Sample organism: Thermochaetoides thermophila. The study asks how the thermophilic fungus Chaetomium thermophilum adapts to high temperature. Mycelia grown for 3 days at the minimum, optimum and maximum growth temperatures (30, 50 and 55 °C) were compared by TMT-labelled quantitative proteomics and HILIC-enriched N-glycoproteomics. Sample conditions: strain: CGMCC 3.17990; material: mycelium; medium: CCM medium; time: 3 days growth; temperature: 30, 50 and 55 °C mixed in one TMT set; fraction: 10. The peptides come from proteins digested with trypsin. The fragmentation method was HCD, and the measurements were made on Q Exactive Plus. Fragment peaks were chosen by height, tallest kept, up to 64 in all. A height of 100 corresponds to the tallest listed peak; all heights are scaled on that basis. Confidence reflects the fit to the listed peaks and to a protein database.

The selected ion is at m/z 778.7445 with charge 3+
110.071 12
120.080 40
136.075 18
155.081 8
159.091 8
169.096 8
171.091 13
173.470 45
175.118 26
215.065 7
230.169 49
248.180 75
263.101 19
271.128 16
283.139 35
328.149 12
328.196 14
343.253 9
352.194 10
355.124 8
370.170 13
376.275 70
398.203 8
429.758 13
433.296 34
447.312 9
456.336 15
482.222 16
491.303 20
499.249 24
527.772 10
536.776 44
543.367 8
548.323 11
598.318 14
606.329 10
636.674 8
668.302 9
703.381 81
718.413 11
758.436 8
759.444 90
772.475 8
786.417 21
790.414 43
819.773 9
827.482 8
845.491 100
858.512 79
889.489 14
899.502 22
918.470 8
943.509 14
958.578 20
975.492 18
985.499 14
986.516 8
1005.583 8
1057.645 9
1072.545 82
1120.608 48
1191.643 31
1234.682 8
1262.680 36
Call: [+229.1629]-LLSTDVFDAAPGQSPDDK[+229.1629]
Assignment confidence: near certain, 99%
Mods: a TMT 6/10/11-plex tag on the N-terminus and a TMT 6/10/11-plex tag on K18
Formula: C97[13C]8H166N22[15N]2O35
Calculated monoisotopic mass: 2333.2157 Da
Matched intensity: 57%
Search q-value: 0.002
Species: Chaetomium thermophilum
Precursor neutral mass: 2333.212 Da
Termini: one end was not made by the enzyme
Peaks accounted for: 120.080 Imm-F, 155.081 int. PG, 169.096 int. AP, 230.169 cleaved tag, 263.101 int. FD, 283.139 int. PGQ, 343.253 b1+, 352.194 y4++, 370.170 int. PGQS, 376.275 y1+, 456.336 b2+, 491.303 y2+, 527.772 y8-H2O++, 536.776 y8++, 543.367 b3+, 606.329 y3+, 703.381 y4+, 759.444 b5+, 790.414 y5+, 858.512 b6+, 918.470 y6+, 975.492 y7+, 1005.583 b7+, 1072.545 y8+, 1120.608 b8+, 1191.643 b9+, 1234.682 a10+, 1262.680 b10+